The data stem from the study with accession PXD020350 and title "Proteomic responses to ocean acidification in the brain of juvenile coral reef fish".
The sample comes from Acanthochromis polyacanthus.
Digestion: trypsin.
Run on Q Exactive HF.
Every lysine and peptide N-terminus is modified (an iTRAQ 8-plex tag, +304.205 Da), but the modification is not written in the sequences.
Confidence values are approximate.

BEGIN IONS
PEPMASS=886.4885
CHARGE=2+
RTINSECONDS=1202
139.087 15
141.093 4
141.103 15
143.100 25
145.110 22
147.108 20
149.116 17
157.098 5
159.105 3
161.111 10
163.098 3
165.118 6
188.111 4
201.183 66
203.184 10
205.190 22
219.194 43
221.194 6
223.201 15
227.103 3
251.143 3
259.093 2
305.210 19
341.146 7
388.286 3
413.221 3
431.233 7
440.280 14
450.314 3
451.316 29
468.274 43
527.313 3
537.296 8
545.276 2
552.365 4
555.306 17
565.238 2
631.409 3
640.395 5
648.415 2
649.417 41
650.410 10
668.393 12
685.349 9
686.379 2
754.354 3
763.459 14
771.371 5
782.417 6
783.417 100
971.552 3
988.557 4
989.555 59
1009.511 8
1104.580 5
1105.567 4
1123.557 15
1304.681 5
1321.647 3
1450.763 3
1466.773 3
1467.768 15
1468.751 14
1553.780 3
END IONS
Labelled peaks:
* 227.103 = PE internal
* 305.210 = cleaved tag
* 341.146 = PEN internal
* 440.280 = a(1)
* 451.316 = y(1)
* 468.274 = b(1)
* 527.313 = a(2)
* 537.296 = b(2)-H2O
* 552.365 = y(2)
* 555.306 = b(2)
* 631.409 = y(3)-H2O
* 640.395 = a(3)
* 649.417 = y(3)
* 668.393 = b(3)
* 763.459 = y(4)
* 783.417 = b(4)
* 971.552 = y(6)-H2O
* 989.555 = y(6)
* 1009.511 = b(6)
* 1104.580 = y(7)
* 1123.557 = b(7)
* 1321.647 = b(9)
Ranking:
1. YSLDPENPTK - confident
PTMs: only the fixed ones | Precursor error: +0.6 ppm | Matched intensity: 49% | Neutral mass: 1770.962 Da | Stretches of unproven order: P5-E6